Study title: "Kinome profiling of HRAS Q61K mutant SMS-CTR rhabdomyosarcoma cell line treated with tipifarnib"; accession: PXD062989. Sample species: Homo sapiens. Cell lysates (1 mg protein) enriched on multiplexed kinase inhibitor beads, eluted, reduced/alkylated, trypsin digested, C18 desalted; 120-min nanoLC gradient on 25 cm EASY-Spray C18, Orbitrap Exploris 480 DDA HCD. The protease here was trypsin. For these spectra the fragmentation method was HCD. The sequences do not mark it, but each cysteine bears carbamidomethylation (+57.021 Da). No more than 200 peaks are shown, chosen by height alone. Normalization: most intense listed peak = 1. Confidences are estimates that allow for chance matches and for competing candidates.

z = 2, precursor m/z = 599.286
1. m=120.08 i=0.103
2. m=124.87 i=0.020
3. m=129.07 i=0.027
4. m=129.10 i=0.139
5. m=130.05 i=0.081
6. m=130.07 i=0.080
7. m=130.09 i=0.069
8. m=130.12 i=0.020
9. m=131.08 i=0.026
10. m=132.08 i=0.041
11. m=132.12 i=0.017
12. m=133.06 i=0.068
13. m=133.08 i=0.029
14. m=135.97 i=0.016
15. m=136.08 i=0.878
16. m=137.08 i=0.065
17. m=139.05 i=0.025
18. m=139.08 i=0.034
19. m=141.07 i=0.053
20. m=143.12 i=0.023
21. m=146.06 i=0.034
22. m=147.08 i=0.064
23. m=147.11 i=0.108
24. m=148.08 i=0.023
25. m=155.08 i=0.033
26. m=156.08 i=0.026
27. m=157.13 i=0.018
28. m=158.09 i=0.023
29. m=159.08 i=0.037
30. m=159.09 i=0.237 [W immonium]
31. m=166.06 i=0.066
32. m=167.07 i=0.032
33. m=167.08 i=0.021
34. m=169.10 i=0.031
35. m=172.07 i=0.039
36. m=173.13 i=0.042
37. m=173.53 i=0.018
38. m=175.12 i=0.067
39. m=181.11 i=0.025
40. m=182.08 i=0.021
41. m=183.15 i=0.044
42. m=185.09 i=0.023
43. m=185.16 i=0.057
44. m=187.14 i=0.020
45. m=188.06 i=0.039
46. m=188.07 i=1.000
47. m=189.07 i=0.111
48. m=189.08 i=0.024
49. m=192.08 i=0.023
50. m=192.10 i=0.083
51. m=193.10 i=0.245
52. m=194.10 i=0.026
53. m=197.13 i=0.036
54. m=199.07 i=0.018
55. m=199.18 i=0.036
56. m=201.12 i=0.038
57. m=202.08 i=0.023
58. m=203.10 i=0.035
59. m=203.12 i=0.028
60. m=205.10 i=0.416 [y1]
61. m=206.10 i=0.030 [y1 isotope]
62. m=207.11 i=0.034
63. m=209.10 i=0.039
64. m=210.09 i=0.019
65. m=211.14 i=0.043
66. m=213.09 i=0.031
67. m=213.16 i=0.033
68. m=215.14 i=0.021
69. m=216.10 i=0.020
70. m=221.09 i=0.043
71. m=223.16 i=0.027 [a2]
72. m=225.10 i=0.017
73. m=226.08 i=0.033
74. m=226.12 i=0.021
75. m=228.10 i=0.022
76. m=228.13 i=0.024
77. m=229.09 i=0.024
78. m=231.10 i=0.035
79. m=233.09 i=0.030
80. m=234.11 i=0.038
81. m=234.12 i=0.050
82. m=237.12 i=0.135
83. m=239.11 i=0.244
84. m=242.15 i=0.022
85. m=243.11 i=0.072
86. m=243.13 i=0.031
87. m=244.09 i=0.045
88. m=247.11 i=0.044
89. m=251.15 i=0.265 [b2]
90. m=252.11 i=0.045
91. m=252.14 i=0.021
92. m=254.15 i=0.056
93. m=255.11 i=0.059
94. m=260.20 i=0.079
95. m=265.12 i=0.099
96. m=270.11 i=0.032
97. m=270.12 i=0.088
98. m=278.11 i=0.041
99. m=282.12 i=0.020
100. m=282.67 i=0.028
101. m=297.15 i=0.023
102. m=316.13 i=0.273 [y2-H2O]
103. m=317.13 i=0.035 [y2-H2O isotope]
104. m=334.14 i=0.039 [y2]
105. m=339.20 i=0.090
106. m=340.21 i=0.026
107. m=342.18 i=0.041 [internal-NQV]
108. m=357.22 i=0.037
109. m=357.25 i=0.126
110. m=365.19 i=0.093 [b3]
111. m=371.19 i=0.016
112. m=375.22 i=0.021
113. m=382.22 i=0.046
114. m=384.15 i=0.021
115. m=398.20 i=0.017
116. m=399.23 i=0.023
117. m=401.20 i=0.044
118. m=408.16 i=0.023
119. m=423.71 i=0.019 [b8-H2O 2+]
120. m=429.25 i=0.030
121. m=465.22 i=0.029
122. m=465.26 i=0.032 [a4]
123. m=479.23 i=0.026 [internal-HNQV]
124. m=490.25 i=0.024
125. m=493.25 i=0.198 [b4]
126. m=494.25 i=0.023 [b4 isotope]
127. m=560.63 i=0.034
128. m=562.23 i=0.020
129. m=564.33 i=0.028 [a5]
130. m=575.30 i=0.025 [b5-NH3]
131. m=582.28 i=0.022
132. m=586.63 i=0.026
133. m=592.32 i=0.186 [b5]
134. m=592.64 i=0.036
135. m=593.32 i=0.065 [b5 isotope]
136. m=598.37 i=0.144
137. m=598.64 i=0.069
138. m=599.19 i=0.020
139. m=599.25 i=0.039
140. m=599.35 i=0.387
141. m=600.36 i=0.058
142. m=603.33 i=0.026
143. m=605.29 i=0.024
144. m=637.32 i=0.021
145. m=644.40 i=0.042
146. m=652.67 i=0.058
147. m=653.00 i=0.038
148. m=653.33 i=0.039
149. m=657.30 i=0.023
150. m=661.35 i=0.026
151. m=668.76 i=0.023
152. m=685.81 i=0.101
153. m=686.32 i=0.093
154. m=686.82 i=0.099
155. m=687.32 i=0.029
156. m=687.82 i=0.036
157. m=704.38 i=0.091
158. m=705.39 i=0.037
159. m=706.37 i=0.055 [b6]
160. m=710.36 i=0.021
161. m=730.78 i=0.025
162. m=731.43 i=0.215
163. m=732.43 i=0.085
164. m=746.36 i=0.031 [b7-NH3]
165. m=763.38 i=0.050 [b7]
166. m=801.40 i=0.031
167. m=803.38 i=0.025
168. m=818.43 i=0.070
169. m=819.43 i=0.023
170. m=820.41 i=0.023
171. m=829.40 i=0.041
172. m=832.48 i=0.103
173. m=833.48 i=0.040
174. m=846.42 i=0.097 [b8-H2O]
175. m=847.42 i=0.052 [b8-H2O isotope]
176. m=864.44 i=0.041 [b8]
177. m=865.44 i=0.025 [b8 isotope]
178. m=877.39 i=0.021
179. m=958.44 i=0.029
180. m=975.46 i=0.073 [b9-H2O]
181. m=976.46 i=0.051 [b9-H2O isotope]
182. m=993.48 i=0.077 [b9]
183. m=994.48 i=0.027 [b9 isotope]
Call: LHNQVNGTEW 99%
Mods: none; Elemental formula: C52H76N16O17; Matched intensity: 22%; Taxon: Homo sapiens; Measured neutral mass: 1196.557 Da; Specificity: one end was not made by the enzyme; Order not fixed by the main ion series: L1-H2